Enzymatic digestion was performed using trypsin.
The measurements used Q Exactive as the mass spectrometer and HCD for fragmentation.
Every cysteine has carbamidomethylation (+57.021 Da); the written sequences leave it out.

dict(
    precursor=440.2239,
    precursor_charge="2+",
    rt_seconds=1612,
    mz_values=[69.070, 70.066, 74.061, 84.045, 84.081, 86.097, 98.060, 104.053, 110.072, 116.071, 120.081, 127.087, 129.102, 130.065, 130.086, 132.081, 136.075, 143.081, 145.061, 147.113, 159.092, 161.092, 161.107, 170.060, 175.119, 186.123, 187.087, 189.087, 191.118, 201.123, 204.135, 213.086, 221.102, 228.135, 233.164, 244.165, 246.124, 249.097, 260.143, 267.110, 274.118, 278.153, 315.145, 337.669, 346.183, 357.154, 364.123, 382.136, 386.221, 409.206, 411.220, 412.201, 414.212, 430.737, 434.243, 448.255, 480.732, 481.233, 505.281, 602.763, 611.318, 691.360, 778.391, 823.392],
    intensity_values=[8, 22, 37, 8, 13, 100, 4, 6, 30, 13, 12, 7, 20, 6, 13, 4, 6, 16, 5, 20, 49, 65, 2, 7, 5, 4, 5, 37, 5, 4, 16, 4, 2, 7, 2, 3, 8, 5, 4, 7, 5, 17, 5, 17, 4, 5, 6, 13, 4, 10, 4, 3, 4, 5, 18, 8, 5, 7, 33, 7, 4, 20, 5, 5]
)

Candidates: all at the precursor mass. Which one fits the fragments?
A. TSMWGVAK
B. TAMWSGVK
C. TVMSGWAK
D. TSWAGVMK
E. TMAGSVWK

The answer is TSWAGVMK, option D. b and y ions with a match: 5 for A, 2 for B, 3 for C, 8 for D and 2 for E.

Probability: 99%
Fragment ions: 147.113: y1, 278.153: y2, 434.243: y4, 505.281: y5, 691.360: y6, 346.183: y6^2+, 778.391: y7, 189.087: b2, 129.102: y1-H2O, 130.086: y1-NH3, 260.143: y2-H2O, 337.669: y6-NH3^2+, 357.154: b3-H2O, 74.061: a1, 161.092: a2, 228.135: int(AGV), 246.124: int(SW-CO), 274.118: int(SW), 315.145: int(WAG), 414.212: int(WAGV), 84.081: immonium K-NH3, 104.053: immonium M, 159.092: immonium W